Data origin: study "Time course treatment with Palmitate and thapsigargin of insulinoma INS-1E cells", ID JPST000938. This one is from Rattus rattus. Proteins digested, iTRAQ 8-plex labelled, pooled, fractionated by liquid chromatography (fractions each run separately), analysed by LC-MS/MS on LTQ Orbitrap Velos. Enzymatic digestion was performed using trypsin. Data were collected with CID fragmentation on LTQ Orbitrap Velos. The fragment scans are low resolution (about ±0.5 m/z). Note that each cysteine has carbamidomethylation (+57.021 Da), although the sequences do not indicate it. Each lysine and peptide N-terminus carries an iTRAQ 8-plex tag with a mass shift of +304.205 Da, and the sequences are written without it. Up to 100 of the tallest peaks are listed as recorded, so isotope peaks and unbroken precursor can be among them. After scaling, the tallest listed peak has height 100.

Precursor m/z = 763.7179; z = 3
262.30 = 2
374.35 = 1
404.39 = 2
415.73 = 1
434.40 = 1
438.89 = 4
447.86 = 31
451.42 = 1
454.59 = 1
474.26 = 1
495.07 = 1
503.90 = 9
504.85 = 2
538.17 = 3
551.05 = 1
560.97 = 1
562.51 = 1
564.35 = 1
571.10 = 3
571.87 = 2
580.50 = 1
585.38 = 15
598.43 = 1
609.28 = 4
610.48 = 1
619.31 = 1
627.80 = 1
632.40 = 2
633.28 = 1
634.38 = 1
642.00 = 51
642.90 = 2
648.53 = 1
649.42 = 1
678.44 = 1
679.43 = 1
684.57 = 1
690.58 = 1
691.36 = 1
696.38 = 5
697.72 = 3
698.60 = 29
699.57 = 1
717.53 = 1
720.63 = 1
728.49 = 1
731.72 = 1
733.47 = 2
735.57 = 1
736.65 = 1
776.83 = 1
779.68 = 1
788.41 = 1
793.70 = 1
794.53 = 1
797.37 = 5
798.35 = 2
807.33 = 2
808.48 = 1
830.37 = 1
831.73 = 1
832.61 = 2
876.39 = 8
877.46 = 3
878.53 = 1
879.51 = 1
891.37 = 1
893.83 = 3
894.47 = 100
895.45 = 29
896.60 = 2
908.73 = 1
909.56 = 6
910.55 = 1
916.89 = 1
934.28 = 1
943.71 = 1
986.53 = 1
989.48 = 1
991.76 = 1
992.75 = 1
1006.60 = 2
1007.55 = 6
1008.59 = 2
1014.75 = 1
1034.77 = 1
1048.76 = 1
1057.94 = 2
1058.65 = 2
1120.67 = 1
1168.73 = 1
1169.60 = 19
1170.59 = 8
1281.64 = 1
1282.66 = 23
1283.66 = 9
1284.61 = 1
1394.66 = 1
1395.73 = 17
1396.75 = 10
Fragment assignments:
538.17  y4
609.28  y5 +A
696.38  y6 +S
894.47  y8 +PT
447.86  y8^2
1007.55  y9 +I
404.39  b1 +V
909.56  b5
1006.60  b6 +P
503.90  b6^2
1169.60  b7 +Y
585.38  b7^2
1282.66  b8 +L
642.00  b8^2
1395.73  b9 +I
698.60  b9^2
1057.94  b16^2
438.89  y8-H2O^2
876.39  b13^2 or y8-H2O
610.48  y5 13C
895.45  y8 13C
910.55  b5 13C
1008.59  y9 13C
1170.59  b7 13C
1396.75  b9 13C
What it could be:
1. VFQDDPYLIPTSAM[+15.9949]ESR [0.99]
Modifications: oxidation on M14
Elemental formula: C94[13C]7H157N24[15N]O33S
Monoisotopic mass: 2288.1302 Da
Precursor error: +0.7 ppm
Termini: one end was not made by the enzyme
Order not shown by the fragments: F2-D5, P10-T11, M14-S16